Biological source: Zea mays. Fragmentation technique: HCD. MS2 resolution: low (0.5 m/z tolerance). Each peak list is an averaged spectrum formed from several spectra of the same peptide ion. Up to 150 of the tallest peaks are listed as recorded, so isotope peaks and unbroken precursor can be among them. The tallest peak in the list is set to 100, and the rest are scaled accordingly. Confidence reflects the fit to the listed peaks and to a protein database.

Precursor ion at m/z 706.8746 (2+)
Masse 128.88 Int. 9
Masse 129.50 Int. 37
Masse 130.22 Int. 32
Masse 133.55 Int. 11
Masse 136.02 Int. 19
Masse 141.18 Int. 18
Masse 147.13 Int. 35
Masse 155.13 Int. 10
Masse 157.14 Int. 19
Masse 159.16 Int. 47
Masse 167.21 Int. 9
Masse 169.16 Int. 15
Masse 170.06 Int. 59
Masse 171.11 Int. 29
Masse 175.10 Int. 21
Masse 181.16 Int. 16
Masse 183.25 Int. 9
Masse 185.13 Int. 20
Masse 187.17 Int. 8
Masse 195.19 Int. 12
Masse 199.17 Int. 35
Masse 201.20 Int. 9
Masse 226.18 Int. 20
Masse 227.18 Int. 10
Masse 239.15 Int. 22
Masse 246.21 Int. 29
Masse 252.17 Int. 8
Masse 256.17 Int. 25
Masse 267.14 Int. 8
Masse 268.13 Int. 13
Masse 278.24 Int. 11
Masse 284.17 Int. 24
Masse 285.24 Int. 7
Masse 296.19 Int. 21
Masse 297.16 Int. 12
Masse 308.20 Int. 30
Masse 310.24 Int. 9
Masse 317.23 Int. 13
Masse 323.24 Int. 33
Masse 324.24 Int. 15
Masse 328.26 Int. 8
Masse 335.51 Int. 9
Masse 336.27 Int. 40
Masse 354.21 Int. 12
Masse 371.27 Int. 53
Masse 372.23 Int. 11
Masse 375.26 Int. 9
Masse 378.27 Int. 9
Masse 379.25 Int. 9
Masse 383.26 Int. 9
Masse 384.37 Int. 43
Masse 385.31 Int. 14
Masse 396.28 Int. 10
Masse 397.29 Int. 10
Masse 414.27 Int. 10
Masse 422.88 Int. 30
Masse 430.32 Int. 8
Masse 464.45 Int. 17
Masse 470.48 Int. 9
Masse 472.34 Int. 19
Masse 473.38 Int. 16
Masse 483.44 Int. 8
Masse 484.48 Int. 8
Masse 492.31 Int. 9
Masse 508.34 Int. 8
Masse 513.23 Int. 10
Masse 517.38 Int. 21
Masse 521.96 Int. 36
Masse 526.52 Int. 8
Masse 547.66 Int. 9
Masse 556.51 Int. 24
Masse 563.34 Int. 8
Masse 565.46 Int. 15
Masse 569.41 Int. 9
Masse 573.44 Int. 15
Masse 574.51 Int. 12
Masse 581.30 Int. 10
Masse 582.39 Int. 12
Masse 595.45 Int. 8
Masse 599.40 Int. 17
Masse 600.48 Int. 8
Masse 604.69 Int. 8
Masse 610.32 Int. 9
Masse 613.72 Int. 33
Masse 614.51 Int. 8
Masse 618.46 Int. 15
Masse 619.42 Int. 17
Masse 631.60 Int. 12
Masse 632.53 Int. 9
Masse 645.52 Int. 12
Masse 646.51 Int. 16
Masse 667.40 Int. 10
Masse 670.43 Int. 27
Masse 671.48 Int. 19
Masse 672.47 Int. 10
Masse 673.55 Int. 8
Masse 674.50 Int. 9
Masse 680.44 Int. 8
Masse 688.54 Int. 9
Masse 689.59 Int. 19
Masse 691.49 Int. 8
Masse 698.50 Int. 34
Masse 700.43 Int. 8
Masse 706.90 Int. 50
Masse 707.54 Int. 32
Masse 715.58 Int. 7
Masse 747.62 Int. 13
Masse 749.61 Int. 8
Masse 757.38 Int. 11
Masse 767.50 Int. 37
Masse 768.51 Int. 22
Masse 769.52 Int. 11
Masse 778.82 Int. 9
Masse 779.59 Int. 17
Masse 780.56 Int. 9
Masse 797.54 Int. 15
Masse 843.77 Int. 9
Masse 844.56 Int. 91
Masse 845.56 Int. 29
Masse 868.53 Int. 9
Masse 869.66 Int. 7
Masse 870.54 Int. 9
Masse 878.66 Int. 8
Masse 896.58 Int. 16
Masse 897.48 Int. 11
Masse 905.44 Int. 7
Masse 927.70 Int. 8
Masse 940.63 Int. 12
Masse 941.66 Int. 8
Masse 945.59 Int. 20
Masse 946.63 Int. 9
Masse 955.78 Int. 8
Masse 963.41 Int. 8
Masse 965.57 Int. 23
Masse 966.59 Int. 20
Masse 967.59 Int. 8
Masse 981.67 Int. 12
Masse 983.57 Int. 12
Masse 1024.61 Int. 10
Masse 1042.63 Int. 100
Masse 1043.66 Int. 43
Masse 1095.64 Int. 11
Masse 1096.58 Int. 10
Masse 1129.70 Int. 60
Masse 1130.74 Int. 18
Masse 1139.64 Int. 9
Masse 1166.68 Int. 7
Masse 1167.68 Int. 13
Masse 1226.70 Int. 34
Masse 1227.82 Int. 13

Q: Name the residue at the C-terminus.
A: That is lysine (K).

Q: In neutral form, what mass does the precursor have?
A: 1411.735 Da, calculated as (m/z − 1.00728) × 2.

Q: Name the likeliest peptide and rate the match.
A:
1. WPSPTPTESLAVK [99%]

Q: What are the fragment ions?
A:
mz,ion
147.13,y1
246.21,y2
256.17,a2
267.14,b2-NH3
284.17,b2
317.23,y3
371.27,b3
372.23,b3 M+1
430.32,y4
517.38,y5
521.96,y10++
569.41,b5
646.51,y6
747.62,y7
767.50,b7
768.51,b7 M+1
844.56,y8
845.56,y8 M+1
896.58,b8
897.48,b8 M+1
927.70,y9-H2O
945.59,y9
946.63,y9 M+1
983.57,b9
1024.61,y10-H2O
1042.63,y10
1043.66,y10 M+1
1129.70,y11
1130.74,y11 M+1
1167.68,b11
1226.70,y12
1227.82,y12 M+1

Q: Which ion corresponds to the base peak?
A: The signal at m/z 1042.63 corresponds to y10, namely the last 10 residues (PTPTESLAVK), charge 1+.

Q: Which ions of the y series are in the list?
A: y1, y2, y3, y4, y5, y6, y7, y8, y9, y10, y11 and y12.

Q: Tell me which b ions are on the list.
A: b2, b3, b5, b7, b8, b9 and b11.